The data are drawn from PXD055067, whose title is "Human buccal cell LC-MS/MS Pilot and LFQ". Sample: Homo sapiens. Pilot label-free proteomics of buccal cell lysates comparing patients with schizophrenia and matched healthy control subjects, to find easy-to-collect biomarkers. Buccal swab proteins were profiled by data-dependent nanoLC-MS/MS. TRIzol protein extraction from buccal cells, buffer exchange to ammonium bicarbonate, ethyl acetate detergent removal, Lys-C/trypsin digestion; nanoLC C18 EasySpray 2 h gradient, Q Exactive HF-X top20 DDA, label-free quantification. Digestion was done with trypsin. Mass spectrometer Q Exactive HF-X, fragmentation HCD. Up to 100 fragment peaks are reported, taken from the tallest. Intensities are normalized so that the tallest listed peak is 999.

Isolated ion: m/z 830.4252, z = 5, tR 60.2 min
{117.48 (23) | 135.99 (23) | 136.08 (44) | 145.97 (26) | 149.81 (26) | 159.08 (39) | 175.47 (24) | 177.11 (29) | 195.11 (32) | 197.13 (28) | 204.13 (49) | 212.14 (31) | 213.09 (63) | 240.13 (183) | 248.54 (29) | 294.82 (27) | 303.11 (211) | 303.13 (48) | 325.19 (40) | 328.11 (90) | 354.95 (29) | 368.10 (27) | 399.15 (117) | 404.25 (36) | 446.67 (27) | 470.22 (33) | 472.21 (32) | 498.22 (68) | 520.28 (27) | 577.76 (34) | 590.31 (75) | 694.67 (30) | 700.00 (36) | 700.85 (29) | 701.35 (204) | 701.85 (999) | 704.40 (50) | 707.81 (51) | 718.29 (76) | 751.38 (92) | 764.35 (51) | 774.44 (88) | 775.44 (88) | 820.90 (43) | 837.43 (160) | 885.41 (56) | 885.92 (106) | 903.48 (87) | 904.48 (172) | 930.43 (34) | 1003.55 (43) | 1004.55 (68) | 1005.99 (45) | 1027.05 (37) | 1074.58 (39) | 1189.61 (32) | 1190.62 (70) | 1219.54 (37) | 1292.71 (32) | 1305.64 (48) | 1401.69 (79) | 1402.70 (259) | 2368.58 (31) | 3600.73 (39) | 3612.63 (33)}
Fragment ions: 837.43 = y7, 590.31 = y10++ +QTL, 1292.71 = y11 +I, 577.76 = b10++, 707.81 = b12++ +IM(ox), 472.21 = b12+++, 764.35 = b13++ +L, 820.90 = b14++ +L, 885.41 = b15++ +E, 1005.99 = b17++ +LQ, 700.00 = b18+++ +S, 136.08 = immonium Y, 885.92 = b15++ iso1
Match: SPTHLNHDHDIM(ox)LLELQSPVQLTGYIQTLPLSHNNR (prob. 0.90)
Modifications: oxidation on M12 | Cleavages seen: 10 of 35 | Protein: Kallikrein-13 (KLK13, Q9UKR3) | Location: 115-150 | Precursor neutral mass: 4147.090 Da | Stretches of unproven order: S1-D10, I11-M12, L16-Q17, P19-Y25, Q27-L29, P30-R36
Probably co-isolated: GTVPDDAVEALADSLGK, charge 2, m/z 829.42; its peaks: 159.08 = b2, 204.13 = y2, 404.25 = y4, 470.22 = b5, 774.44 = y8, 903.48 = y9